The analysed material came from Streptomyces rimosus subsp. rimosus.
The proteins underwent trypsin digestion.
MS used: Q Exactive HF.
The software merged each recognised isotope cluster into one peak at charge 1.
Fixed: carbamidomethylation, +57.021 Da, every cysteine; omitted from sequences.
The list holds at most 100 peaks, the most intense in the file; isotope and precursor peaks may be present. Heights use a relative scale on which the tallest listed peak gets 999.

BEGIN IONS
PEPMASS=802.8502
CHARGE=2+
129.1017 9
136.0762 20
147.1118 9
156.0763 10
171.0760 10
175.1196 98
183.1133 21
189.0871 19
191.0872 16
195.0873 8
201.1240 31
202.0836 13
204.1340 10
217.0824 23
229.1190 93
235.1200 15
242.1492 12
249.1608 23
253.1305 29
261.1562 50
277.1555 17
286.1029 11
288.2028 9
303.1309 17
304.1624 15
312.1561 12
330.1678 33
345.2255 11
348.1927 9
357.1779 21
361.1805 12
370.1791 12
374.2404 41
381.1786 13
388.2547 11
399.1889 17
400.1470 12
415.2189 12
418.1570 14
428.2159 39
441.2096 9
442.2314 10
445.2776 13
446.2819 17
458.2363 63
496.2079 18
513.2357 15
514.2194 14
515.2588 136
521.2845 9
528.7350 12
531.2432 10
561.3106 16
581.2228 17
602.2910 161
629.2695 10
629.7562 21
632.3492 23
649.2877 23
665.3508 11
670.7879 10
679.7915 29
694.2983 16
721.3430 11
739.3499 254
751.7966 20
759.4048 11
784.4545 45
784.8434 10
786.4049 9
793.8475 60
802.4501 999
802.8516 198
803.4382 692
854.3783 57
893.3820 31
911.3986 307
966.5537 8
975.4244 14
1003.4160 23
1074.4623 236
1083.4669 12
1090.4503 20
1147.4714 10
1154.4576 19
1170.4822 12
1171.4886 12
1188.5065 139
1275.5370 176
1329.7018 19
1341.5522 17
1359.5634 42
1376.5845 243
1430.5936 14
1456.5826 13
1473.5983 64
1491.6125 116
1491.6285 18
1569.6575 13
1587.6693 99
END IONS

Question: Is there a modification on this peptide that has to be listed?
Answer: No reportable modification.

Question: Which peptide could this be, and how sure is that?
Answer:
1. IDTSNYGDHSGPGER, almost certain

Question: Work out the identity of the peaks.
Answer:
136.0762 → imm. Y
171.0760 → internal TS-H2O
175.1196 → y1
189.0871 → internal TS
201.1240 → a2
202.0836 → internal SN
217.0824 → internal DT
229.1190 → b2
303.1309 → internal TSN
304.1624 → y2
312.1561 → b3-H2O
330.1678 → b3
361.1805 → y3
370.1791 → y7(2+)
399.1889 → b4-H2O
418.1570 → internal DTSN
441.2096 → y4-NH3
458.2363 → y4
513.2357 → b5-H2O
514.2194 → b5-NH3
515.2588 → y5
528.7350 → y10-H2O(2+)
531.2432 → b5
602.2910 → y6
629.2695 → y12-H2O(2+)
629.7562 → y12-NH3(2+)
679.7915 → y13-H2O(2+)
721.3430 → y7-H2O
739.3499 → y7
793.8475 → p-H2O(2+)
802.8516 → p(2+)
854.3783 → y8
893.3820 → y9-H2O
911.3986 → y9
975.4244 → a9
1003.4160 → b9
1074.4623 → y10
1090.4503 → b10
1147.4714 → b11
1188.5065 → y11
1275.5370 → y12
1359.5634 → y13-NH3
1376.5845 → y13
1430.5936 → b14
1473.5983 → y14-H2O
1491.6125 → y14

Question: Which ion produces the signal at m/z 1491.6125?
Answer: The peak at m/z 1491.6125 is assigned to y14, which represents the last 14 residues (DTSNYGDHSGPGER), charge 1+.

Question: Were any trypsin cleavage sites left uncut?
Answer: No missed sites.

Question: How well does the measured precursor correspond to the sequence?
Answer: A theoretical m/z of 802.8504 puts the error at -0.3 ppm.